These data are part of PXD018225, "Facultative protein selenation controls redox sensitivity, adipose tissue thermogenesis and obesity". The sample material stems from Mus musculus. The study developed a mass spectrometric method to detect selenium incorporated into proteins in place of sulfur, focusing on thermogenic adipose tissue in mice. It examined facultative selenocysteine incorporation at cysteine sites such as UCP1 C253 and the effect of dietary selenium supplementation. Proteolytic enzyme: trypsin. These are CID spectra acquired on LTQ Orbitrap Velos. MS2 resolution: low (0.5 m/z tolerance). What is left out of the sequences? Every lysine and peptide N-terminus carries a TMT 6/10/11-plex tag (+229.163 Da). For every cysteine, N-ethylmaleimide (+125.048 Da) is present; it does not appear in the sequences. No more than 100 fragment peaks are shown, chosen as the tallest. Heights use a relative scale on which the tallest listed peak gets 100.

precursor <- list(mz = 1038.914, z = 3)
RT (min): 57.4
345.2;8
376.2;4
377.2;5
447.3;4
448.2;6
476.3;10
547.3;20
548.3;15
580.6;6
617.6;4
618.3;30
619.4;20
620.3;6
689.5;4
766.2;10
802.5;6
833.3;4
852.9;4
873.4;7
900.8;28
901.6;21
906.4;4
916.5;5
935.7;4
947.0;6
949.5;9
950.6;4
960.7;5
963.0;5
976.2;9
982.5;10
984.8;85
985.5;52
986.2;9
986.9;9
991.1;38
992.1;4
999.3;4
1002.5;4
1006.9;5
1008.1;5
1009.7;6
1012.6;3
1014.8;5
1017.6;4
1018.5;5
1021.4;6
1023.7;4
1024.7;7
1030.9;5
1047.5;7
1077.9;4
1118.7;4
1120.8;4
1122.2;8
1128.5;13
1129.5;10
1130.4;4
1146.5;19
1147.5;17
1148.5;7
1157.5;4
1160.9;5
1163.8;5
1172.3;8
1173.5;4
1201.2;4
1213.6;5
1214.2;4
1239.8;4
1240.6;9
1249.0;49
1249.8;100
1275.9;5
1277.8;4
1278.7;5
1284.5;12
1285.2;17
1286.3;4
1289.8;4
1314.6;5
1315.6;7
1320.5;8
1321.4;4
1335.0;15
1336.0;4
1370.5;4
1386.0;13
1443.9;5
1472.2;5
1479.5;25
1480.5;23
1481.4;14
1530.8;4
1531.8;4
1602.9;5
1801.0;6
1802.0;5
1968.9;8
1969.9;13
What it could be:
1. DMAAPGTSSVPAPTAGN(deam)AEKLEIAK, 60%
Measured neutral mass: 3113.720 Da
Labelled peaks:
345.2,b1
376.2,y1
447.3,y2
476.3,b2
547.3,b3
580.6,y6²⁺
618.3,b4
689.5,y4
802.5,y5
873.4,b7
960.7,b8
976.2,y15-H2O²⁺
984.8,y15²⁺
1047.5,b9
1128.5,b10-H2O
1129.5,b10-H2O 13C
1146.5,b10
1147.5,b10 13C
1172.3,y19²⁺
1240.6,y21-H2O²⁺ or y21-NH3²⁺
1249.0,y21²⁺
1284.5,y22²⁺
1314.6,b12
1320.5,y23²⁺
1335.0,b23²⁺
1386.0,y24²⁺
1531.8,y10
1602.9,y11
1801.0,y13
1802.0,y13 13C